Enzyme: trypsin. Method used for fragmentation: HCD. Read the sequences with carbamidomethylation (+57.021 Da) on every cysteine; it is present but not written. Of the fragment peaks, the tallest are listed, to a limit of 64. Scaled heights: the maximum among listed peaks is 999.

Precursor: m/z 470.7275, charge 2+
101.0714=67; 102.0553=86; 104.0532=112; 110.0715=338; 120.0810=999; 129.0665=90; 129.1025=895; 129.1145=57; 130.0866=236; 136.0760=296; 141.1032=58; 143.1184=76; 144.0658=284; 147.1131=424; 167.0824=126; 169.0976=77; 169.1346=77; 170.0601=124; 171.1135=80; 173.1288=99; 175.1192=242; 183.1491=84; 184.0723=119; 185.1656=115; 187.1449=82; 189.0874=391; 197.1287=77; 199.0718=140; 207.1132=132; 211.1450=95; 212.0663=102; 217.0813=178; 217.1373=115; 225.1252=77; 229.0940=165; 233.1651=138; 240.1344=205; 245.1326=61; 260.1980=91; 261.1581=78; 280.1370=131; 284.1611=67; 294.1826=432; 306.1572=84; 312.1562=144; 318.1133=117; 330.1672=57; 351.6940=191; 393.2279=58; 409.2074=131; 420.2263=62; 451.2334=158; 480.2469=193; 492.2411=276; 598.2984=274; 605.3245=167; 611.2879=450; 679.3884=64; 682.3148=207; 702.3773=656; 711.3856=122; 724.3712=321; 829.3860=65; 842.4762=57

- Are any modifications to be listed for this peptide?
  None.

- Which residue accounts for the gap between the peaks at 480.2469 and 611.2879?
  They sit 131.0410 apart, and that matches methionine (M) (residue mass 131.0405).

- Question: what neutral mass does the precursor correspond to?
  The neutral mass is 939.440 Da, from (m/z − 1.00728) × 2.

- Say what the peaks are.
  - imm(M), 104.0532
- imm(F), 120.0810
- y1-H2O+, 129.1025
- y1-NH3+, 130.0866
- y1+, 147.1131
- a2+, 189.0874
- b2-H2O+, 199.0718
- b2+, 217.0813
- y2+, 294.1826
- b3-H2O+, 312.1562
- int. MAD, 318.1133
- b3+, 330.1672
- y3+, 409.2074
- y4+, 480.2469
- y5+, 611.2879
- y6+, 724.3712

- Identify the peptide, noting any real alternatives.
  - DTLMADFK 0.99

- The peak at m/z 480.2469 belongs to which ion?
  Ion y4+ is the peak at m/z 480.2469: the last 4 residues (ADFK), charge 1+.

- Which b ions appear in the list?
  b2 and b3.

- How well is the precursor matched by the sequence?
  Calc. m/z 470.7259, error +3.5 ppm.

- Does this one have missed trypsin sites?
  Missed cleavages: none.